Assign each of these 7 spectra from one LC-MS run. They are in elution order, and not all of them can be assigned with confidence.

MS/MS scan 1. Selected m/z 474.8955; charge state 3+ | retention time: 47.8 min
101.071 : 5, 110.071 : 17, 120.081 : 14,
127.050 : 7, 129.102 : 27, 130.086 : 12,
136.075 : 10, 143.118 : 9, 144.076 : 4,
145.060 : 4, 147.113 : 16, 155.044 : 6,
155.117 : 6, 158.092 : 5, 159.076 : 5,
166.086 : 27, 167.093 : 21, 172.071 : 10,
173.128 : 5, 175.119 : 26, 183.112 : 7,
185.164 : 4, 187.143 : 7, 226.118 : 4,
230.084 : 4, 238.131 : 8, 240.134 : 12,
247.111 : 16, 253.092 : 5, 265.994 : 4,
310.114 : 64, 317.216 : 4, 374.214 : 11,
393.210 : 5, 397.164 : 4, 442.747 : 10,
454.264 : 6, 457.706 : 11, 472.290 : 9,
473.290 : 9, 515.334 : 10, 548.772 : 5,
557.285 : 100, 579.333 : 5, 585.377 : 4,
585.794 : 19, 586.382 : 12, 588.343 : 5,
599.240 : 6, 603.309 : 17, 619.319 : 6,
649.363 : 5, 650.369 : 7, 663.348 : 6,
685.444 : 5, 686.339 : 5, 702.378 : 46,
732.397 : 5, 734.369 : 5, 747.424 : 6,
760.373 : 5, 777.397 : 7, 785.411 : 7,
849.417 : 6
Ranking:
* H[Carbamidomethyl]DPRDDDLNLR, less likely
* HD[Carbamidomethyl]PRDDDLNLR, less likely
* [Carbamidomethyl]-HDPRDDDLNLR, less likely
Localization is not certain.
Peak annotations under the best match: 175.12: y1, 515.33: y4, 557.29: y9²⁺, 310.11: b2, 397.16: b6²⁺, 158.09: y1-NH3, 548.77: y9-NH3²⁺, 167.09: a1, 599.24: int. PRDDD, 110.07: immonium H

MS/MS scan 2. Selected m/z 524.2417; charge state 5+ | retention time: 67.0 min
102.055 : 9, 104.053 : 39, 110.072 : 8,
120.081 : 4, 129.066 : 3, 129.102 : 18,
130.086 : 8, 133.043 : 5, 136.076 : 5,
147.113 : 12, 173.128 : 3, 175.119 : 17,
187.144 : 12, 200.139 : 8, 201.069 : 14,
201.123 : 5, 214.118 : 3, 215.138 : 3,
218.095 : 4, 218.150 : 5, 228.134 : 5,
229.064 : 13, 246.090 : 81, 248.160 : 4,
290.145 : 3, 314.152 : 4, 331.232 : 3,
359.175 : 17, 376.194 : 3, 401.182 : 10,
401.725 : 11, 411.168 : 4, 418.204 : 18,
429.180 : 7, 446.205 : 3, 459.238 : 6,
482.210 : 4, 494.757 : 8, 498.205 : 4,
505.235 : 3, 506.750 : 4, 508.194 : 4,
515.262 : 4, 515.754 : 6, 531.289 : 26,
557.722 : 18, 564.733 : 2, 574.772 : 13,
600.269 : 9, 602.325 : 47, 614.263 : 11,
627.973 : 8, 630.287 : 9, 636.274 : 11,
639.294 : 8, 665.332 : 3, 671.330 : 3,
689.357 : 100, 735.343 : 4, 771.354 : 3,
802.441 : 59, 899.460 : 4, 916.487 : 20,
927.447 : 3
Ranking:
* VNK[Methyl]EC[Carbamidomethyl]C[Carbamidomethyl]HGDLLEC[Carbamidomethyl]ADDRAELAK, less likely
* VNKE[Methyl]C[Carbamidomethyl]C[Carbamidomethyl]HGDLLEC[Carbamidomethyl]ADDRAELAK, less likely
* VNKEC[Carbamidomethyl]C[Carbamidomethyl]HGD[Methyl]LLEC[Carbamidomethyl]ADDRAELAK, less likely
Localization is not certain.
Source protein: Albumin (Alb, P07724)
Peak annotations under the best match: 147.11: y1, 218.15: y2, 331.23: y3, 802.44: y7, 401.73: y7²⁺, 459.24: y8²⁺, 494.76: y9²⁺, 574.77: y10²⁺, 639.29: y11²⁺, 214.12: b2, 557.72: b9²⁺, 614.26: b10²⁺, 129.10: y1-H2O, 130.09: y1-NH3, 200.14: y2-H2O, 201.12: y2-NH3, 899.46: y8-H2O, 630.29: y11-H2O²⁺, 314.15: b5-H2O²⁺, 102.06: immonium E, 110.07: immonium H, 133.04: immonium C(cam)

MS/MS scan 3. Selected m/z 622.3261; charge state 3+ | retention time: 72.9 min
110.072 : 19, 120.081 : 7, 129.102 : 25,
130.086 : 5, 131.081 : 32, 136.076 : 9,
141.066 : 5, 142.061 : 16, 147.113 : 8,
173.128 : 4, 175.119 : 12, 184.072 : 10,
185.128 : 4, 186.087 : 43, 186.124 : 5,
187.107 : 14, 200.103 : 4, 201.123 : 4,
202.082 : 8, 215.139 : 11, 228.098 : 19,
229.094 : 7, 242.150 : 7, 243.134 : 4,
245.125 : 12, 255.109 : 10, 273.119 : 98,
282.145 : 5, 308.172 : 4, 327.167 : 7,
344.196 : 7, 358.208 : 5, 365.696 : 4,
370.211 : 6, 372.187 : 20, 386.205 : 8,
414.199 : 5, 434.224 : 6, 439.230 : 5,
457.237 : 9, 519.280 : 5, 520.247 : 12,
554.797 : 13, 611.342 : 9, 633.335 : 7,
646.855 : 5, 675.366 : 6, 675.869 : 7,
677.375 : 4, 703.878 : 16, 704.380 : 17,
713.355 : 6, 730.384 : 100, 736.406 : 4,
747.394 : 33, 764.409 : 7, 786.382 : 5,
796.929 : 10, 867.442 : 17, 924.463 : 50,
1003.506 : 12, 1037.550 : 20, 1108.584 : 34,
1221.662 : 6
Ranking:
* [Carbamidomethyl]-TNVSGGAIALGHPLGGSGSR, more likely than not
Peak annotations: 175.12: y1, 520.25: y6, 633.34: y7, 730.38: y8, 365.70: y8²⁺, 867.44: y9, 434.22: y9²⁺, 924.46: y10, 1037.55: y11, 519.28: y11²⁺, 1108.58: y12, 554.80: y12²⁺, 1221.66: y13, 611.34: y13²⁺, 646.86: y14²⁺, 675.37: y15²⁺, 703.88: y16²⁺, 747.39: y17²⁺, 796.93: y18²⁺, 273.12: b2, 372.19: b3, 713.36: y8-NH3, 255.11: b2-H2O, 131.08: a1, 245.13: a2, 344.20: a3, 184.07: int. SGG-H2O, 185.13: int. AI, 186.09: int. GGA, 187.11: int. VS, 202.08: int. SGG, 242.15: int. GAI, 308.17: int. LGH, 110.07: immonium H, 675.87: y15²⁺ isotope, 704.38: y16²⁺ isotope

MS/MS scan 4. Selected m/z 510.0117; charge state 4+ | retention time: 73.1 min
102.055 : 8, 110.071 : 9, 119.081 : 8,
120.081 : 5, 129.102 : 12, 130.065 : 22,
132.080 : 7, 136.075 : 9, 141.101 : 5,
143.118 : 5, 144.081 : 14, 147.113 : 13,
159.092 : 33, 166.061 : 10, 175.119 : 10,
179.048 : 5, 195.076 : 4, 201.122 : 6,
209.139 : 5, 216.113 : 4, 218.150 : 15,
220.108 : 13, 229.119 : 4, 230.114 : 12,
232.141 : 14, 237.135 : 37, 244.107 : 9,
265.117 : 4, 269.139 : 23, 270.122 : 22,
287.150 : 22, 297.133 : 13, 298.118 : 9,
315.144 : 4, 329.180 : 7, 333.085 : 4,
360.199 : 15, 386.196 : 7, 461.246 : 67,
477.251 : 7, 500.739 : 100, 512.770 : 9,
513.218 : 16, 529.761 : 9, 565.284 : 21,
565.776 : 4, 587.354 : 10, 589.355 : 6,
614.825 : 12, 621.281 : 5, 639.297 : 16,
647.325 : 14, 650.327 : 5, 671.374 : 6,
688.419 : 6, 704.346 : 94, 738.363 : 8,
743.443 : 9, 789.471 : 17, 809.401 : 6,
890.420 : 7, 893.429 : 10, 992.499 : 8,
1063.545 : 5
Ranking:
* VHPNSVHIC[Propionamide]AVAVEYEAK, more likely than not
Peak annotations: 147.11: y1, 218.15: y2, 639.30: y5, 738.36: y6, 809.40: y7, 237.14: b2, 386.20: b7²⁺, 529.76: b9²⁺, 565.28: b10²⁺, 614.83: b11²⁺, 650.33: b12²⁺, 129.10: y1-H2O, 201.12: y2-NH3, 329.18: y3-H2O, 621.28: y5-H2O, 209.14: a2, 102.06: immonium E, 110.07: immonium H, 136.08: immonium Y

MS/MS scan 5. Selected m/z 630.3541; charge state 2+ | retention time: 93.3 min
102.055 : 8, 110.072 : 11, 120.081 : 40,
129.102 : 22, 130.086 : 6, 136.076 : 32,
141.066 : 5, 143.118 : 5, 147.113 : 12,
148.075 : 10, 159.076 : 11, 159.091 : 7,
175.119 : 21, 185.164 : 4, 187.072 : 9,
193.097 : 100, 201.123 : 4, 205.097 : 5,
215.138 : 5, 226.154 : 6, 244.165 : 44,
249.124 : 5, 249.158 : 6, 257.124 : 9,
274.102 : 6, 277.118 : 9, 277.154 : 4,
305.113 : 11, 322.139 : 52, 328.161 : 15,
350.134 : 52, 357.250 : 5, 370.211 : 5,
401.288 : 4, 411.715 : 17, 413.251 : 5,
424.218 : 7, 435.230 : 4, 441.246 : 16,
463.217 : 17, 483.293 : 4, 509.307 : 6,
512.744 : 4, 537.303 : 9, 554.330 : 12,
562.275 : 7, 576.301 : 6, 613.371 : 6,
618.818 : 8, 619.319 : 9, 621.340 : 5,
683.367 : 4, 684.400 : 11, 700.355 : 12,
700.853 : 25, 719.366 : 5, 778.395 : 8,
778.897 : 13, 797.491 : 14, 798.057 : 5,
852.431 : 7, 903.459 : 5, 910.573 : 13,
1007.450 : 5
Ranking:
* [Carbamidomethyl]-YEILAANAIPK, about even
* YE[Carbamidomethyl]ILAANAIPK, less likely
Localization is not certain.
Peak annotations under the best match: 147.11: y1, 244.17: y2, 357.25: y3, 613.37: y6, 684.40: y7, 797.49: y8, 910.57: y9, 350.13: b2, 463.22: b3, 576.30: b4, 903.46: b8, 129.10: y1-H2O, 130.09: y1-NH3, 226.15: y2-H2O, 700.36: b6-H2O, 193.10: a1, 322.14: a2, 435.23: a3, 621.34: precursor-H2O²⁺, 257.12: int. AAN, 328.16: int. AANA, 370.21: int. LAAN, 102.06: immonium E, 136.08: immonium Y

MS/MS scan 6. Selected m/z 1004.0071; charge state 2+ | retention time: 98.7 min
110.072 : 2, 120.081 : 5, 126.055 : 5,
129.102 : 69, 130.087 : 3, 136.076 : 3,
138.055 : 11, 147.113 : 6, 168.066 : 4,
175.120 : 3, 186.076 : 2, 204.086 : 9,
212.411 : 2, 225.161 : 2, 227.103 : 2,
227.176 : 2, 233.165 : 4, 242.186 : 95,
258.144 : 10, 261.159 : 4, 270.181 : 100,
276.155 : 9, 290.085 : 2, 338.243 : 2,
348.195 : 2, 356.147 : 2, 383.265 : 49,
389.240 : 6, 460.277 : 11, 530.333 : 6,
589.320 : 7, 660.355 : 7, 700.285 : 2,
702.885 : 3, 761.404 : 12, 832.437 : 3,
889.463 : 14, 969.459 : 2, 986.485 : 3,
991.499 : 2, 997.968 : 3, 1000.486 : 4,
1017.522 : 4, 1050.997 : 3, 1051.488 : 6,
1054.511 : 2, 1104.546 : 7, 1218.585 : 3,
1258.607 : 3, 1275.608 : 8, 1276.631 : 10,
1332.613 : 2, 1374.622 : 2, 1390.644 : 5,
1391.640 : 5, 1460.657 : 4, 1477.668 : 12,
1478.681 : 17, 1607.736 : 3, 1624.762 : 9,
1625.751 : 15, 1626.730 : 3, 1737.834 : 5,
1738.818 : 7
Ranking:
* [Carbamidomethyl]-VLLFSDGNSQGATAEAIEK, more likely than not
Peak annotations: 147.11: y1, 276.16: y2, 389.24: y3, 460.28: y4, 589.32: y5, 660.36: y6, 761.40: y7, 832.44: y8, 889.46: y9, 1017.52: y10, 1104.55: y11, 1218.59: y12, 1275.61: y13, 1390.64: y14, 1477.67: y15, 1737.83: y17, 270.18: b2, 383.27: b3, 530.33: b4, 130.09: y1-NH3, 258.14: y2-H2O, 1000.49: y10-NH3, 1460.66: y15-NH3, 129.10: a1, 242.19: a2, 227.18: int. LL, 233.17: int. LF-CO, 261.16: int. LF, 348.20: int. LFS, 120.08: immonium F, 1391.64: y14 isotope, 1478.68: y15 isotope

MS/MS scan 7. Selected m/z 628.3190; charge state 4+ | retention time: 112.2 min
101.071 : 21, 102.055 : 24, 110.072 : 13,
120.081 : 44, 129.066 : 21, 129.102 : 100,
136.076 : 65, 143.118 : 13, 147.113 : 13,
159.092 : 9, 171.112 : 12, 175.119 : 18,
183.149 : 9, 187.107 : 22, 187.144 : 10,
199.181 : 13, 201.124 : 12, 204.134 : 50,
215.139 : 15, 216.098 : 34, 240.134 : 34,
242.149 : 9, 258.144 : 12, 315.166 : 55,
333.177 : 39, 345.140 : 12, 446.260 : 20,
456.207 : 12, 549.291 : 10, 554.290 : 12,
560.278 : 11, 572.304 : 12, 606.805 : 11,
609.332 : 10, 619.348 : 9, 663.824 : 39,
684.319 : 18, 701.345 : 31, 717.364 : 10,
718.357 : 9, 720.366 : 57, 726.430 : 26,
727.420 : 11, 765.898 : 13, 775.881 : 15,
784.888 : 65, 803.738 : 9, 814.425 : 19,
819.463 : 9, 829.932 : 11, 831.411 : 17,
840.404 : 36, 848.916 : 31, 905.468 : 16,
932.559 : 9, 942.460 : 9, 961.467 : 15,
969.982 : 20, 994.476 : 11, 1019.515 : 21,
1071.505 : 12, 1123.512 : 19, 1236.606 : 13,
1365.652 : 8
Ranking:
* TNEKVELQELNDRFANYIE[Carbamidomethyl]K, about even
* TNEKVELQELNDRFANYIEK[Carbamidomethyl], less likely
Localization is not certain.
Peak annotations under the best match: 147.11: y1, 333.18: y2, 446.26: y3, 549.29: y8²⁺, 606.81: y9²⁺, 663.82: y10²⁺, 720.37: y11²⁺, 784.89: y12²⁺, 848.92: y13²⁺, 969.98: y15²⁺, 1019.52: y16²⁺, 803.74: y19³⁺, 216.10: b2, 345.14: b3, 572.30: b5, 701.35: b6, 814.43: b7, 129.10: y1-H2O, 315.17: y2-H2O, 775.88: y12-H2O²⁺, 840.40: y13-NH3²⁺, 961.47: y15-NH3²⁺, 456.21: b4-NH3, 554.29: b5-H2O, 684.32: b6-NH3, 942.46: b16-H2O²⁺, 240.13: int. EK-H2O, 242.15: int. LQ, 258.14: int. EK, 101.07: immonium Q, 102.06: immonium E, 120.08: immonium F, 136.08: immonium Y

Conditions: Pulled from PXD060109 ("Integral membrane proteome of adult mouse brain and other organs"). The sample was sourced from Mus musculus. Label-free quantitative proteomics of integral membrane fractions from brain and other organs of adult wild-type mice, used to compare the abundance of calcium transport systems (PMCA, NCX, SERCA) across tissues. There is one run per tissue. Conditions of this sample: genotype: wild type; material: bladder; extract: integral membrane fraction (carbonate-extracted); time: adult. Peptides were generated by digestion with trypsin.